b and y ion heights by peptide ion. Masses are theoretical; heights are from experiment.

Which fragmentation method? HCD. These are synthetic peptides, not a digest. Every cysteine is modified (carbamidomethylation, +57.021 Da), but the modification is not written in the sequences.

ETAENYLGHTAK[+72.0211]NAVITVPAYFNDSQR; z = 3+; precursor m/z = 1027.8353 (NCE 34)
175.119	5	y1+
231.098	2	b2+
302.135	1	b3+
303.178	1	y2+
390.210	13	y3+
431.177	2	b4+
505.237	1	y4+
545.220	1	b5+
549.254	6	y9++
598.788	1	y10++
619.279	2	y5+
694.328	4	b12++
708.284	2	b6+
751.350	8	b13++
766.348	5	y6+
786.868	18	b14++
821.368	1	b7+
836.402	1	b15++
929.411	7	y7+
1000.448	5	y8+
1015.448	2	b9+
1097.501	100	y9+
1116.496	2	b10+
1187.533	4	b11+
1196.569	7	y10+
1297.617	14	y11+
1387.649	5	b12+
1410.701	11	y12+
1501.692	2	b13+
1509.770	3	y13+
1572.729	4	b14+
1671.797	2	b15+
1784.881	1	b16+

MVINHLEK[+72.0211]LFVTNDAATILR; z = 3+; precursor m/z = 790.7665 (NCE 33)
175.119	23	y1+
231.116	10	b2+
288.203	8	y2+
344.200	2	b3+
401.287	8	y3+
502.335	17	y4+
519.276	37	b8++
573.372	23	y5+
575.818	8	b9++
595.302	8	b5+
644.409	53	y6+
708.386	13	b6+
759.436	35	y7+
837.429	26	b7+
873.479	49	y8+
974.527	100	y9+
985.506	2	b17++
1037.545	71	b8+
1073.595	43	y10+
1150.629	56	b9+
1220.663	23	y11+
1297.697	18	b10+
1333.747	3	y12+
1396.766	4	b11+

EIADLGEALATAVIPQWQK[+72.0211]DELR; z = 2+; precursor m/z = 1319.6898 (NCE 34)
175.119	5	y1+
243.134	4	b2+
288.203	8	y2+
314.171	3	b3+
417.246	13	y3+
429.198	8	b4+
532.273	3	y4+
542.282	5	b5+
599.304	6	b6+
728.346	5	b7+
732.389	3	y5+
799.383	10	b8+
860.447	4	y6+
912.467	4	b9+
983.504	2	b10+
1046.526	5	y7+
1155.589	1	b12+
1174.585	2	y8+
1271.638	100	y9+
1384.722	24	y10+
1483.790	18	y11+
1554.828	11	y12+
1655.875	16	y13+
1726.912	13	y14+
1839.996	5	y15+
1911.033	3	y16+

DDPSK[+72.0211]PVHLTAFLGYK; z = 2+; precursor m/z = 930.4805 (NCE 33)
147.113	16	y1+
231.061	4	b2+
310.176	14	y2+
328.114	7	b3+
367.198	64	y3+
415.146	4	b4+
480.282	13	y4+
525.293	13	y9++
574.827	2	y10++
615.262	10	b5+
623.353	13	y11++
627.350	11	y5+
698.387	10	y6+
723.411	13	y12++
766.927	3	y13++
799.435	24	y7+
815.454	38	y14++
872.967	3	y15++
912.519	23	y8+
948.442	4	b8+
1049.578	25	y9+
1061.526	4	b9+
1148.646	8	y10+
1162.574	3	b10+
1233.611	4	b11+
1245.699	100	y11+
1380.679	6	b12+
1445.815	4	y12+
1532.847	7	y13+
1550.785	4	b14+

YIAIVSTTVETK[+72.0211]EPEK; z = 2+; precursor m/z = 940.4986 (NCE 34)
147.113	7	y1+
276.155	4	y2+
277.155	84	b2+
348.192	100	b3+
373.208	48	y3+
461.276	12	b4+
502.251	12	y4+
560.344	3	b5+
617.314	2	y10++
647.376	1	b6+
702.367	12	y5+
803.415	22	y6+
932.457	21	y7+
1031.526	18	y8+
1132.573	19	y9+
1233.621	19	y10+
1320.653	62	y11+
1419.721	40	y12+
1532.805	7	y13+
1603.843	14	y14+
1604.842	6	b14+

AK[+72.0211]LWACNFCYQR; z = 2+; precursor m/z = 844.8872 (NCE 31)
175.119	19	y1+
272.160	100	b2+
303.178	8	y2+
385.245	38	b3+
401.699	4	b6++
458.721	3	b7++
466.241	6	y3+
524.210	1	y7++
571.324	8	b4+
612.270	1	b9++
626.271	1	y4+
642.361	5	b5+
887.383	1	y6+

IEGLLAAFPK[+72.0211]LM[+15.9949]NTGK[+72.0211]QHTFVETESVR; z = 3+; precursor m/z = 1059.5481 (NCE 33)
175.119	24	y1+
243.134	32	b2+
274.187	2	y2+
300.155	100	b3+
361.219	17	y3+
413.239	30	b4+
490.262	8	y4+
526.324	3	b5+
591.310	28	y5+
597.361	4	b6+
668.398	6	b7+
720.352	27	y6+
795.400	5	y13++
819.421	22	y7+
845.923	4	y14++
902.945	5	y15++
966.489	29	y8+
976.463	8	y16++
1033.005	11	y17++
1067.537	34	y9+
1133.063	7	y18++
1181.589	57	y19++
1204.596	41	y10+
1255.123	16	y20++
1290.642	9	y21++
1326.160	7	y22++
1332.654	24	y11+
1382.702	4	y23++
1532.770	8	y12+
1589.792	24	y13+
1690.839	11	y14+
1804.882	12	y15+
1951.918	4	y16+